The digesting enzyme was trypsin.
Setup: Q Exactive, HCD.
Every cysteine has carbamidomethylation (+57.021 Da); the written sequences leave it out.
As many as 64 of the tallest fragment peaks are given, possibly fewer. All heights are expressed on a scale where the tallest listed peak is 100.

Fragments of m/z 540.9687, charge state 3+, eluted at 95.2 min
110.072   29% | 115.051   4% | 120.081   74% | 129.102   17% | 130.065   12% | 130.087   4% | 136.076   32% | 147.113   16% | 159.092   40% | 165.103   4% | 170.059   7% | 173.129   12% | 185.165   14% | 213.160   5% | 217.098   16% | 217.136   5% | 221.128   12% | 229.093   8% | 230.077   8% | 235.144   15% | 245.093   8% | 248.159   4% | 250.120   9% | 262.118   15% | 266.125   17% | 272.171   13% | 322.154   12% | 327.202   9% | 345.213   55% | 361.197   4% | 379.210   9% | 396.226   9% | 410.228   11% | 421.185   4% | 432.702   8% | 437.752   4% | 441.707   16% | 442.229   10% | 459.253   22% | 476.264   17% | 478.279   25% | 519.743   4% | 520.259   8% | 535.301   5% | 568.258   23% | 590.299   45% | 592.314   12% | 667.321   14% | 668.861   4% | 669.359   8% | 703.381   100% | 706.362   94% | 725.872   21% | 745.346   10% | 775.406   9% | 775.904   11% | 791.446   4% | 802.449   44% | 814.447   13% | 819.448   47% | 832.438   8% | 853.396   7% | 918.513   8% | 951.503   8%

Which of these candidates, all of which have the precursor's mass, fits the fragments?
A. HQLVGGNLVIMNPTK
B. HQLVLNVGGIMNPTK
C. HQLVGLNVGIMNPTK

A, peptide HQLVGGNLVIMNPTK. For the b and y ions, the match counts are 16 for A, 10 for B and 11 for C.

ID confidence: 99%
Fragment assignments:
| m/z | ion |
|---|---|
| 110.072 | H immonium |
| 115.051 | internal GG |
| 129.102 | y1-H2O |
| 130.087 | y1-NH3 |
| 147.113 | y1 |
| 185.165 | internal LV-CO |
| 213.160 | internal LV |
| 221.128 | y4-H2O++ |
| 229.093 | internal GGN |
| 248.159 | y2 |
| 266.125 | b2 |
| 327.202 | y3-H2O |
| 345.213 | y3 |
| 361.197 | b3-H2O |
| 379.210 | b3 |
| 410.228 | b8++ |
| 442.229 | y4-NH3 |
| 459.253 | y4 |
| 478.279 | b4 |
| 535.301 | b5 |
| 590.299 | y5 |
| 592.314 | b6 |
| 703.381 | y6 |
| 706.362 | b7 |
| 802.449 | y7 |
| 819.448 | b8 |
| 918.513 | b9 |